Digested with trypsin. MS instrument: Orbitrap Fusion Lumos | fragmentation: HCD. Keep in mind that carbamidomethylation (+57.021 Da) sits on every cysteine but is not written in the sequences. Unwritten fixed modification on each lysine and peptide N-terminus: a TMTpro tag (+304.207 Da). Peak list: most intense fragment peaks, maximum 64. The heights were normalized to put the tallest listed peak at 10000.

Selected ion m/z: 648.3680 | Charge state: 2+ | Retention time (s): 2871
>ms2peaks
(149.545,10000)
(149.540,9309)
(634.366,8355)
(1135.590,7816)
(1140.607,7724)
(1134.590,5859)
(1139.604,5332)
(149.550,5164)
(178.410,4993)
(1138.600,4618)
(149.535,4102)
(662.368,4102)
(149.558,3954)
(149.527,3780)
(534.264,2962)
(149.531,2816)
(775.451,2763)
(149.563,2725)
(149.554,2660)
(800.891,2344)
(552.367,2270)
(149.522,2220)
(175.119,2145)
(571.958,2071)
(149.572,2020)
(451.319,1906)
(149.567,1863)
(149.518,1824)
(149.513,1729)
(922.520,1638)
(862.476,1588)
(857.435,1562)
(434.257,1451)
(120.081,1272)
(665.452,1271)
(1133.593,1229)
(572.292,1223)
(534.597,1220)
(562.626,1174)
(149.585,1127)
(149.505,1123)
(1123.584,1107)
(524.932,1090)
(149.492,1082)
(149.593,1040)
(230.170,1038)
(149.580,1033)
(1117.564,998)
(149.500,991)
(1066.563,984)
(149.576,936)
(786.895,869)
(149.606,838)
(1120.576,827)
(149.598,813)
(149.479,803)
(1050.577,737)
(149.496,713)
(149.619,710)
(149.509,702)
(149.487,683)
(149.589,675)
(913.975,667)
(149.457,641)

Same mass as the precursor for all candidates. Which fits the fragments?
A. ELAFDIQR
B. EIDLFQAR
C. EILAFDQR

Answer: B, EIDLFQAR. In terms of matched b and y ions, the counts are 3 for A, 8 for B and 3 for C.

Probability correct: 0.99
Peak annotations: 175.119 is y1 +R, 634.366 is y5, 862.476 is y7 +ID, 434.257 is b1 +E, 662.368 is b3 +ID, 775.451 is b4 +L, 922.520 is b5 +F, 1050.577 is b6 +Q, 120.081 is F immonium